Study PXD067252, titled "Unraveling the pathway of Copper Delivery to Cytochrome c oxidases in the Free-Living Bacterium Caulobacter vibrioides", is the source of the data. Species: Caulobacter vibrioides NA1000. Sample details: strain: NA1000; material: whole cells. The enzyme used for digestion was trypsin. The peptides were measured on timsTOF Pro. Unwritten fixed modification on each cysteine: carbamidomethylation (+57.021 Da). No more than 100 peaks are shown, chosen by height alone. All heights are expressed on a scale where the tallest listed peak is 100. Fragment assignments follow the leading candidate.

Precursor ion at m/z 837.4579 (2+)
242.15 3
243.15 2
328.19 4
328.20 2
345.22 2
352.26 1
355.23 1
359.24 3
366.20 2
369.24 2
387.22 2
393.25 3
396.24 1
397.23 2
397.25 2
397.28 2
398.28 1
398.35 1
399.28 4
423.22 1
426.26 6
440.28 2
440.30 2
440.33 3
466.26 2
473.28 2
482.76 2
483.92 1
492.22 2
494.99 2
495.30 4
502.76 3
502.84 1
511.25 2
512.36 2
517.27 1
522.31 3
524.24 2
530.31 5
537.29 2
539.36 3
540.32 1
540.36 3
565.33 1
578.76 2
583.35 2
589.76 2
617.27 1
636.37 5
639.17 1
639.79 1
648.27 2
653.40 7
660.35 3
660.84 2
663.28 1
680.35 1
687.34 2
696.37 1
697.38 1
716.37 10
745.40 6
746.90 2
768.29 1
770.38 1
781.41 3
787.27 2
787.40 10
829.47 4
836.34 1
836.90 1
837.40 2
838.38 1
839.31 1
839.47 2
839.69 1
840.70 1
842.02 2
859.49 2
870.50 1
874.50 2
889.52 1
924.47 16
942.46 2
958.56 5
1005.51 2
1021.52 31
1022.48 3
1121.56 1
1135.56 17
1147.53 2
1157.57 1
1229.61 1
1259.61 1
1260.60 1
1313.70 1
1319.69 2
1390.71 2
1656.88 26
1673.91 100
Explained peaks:
ion	m/z
y3 +LGR	345.22
y5 +GA	473.28
y6 +G	530.31
y8 +GE	716.37
y9 +A	787.40
y10 +H	924.47
y11 +P	1021.52
y12 +N	1135.56
y14 +AL	1319.69
y14++	660.35
y15 +A	1390.71
y16++ +V	745.40
b4	355.23
b5 +A	426.26
b6 +L	539.36
b7 +N	653.40
b10 +PHA	958.56
y3-NH3	328.19
y9-NH3	770.38
y15-NH3++	687.34
b7-NH3	636.37
b9-NH3	870.50
a5	398.28
parent	1673.91
int(AVA)	242.15
int(PHAGE)	492.22
Candidate peptides:
  LAVAALNPHAGEGGALGR	0.99
Modifications: none
Theoretical neutral mass: 1672.9009 Da
Precursor error: +0.2 ppm
Intensity explained: 62%
Backbone bonds with an ion: 12 of 17
From protein: 4-hydroxythreonine-4-phosphate dehydrogenase (pdxA, Q9A7N4)
Position in protein: 206-223